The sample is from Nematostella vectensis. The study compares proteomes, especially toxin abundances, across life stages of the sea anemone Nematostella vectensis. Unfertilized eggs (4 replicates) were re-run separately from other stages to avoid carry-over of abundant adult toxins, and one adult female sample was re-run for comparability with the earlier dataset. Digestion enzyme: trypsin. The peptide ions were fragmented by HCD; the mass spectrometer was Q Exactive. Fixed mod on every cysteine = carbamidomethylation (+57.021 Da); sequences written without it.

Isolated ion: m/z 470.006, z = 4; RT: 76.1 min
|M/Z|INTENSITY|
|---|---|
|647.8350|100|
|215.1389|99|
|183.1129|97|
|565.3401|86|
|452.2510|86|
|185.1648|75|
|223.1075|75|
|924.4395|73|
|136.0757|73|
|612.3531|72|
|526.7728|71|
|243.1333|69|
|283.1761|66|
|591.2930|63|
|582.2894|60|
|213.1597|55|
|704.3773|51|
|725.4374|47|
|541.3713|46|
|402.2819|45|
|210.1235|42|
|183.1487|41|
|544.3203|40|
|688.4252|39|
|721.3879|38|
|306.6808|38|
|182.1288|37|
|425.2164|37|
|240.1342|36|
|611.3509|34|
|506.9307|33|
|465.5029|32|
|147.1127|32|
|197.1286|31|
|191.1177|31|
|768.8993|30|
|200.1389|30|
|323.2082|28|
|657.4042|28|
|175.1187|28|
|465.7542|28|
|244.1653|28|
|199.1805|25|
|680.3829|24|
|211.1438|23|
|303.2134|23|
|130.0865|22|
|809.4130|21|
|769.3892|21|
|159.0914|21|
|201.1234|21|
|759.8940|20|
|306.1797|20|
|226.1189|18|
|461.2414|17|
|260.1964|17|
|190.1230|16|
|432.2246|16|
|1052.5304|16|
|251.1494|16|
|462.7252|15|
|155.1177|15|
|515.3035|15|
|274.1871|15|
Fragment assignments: y10++ (647.84) | int. IE-CO (215.14) | y4 (565.34) | b4-H2O (452.25) | int. VI-CO (185.16) | y7 (924.44) | Y immonium (136.08) | y8++ (526.77) | int. IE (243.13) | y4++ (283.18) | y9++ (591.29) | y9-H2O++ (582.29) | int. VI (213.16) | y11++ (704.38) | y3 (402.28) | b2-H2O (210.12) | p-H2O++++ (465.50) | y1 (147.11) | y12++ (768.90) | a2 (200.14) | b3-H2O (323.21) | p-NH3++++ (465.75) | y2 (303.21) | y1-NH3 (130.09) | y6 (809.41) | y12-H2O++ (759.89) | y10+++ (432.22) | y8 (1052.53) | y7++ (462.73)
Ranked matches:
  QVIEILEKDEDYVRK (secure)
Explained intensity: 56%; Bonds covered: 11 of 14; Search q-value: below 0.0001; Taxon: Nematostella vectensis; Observed mass: 1875.995 Da; Order taken from the database: Q1-I3, E10-D11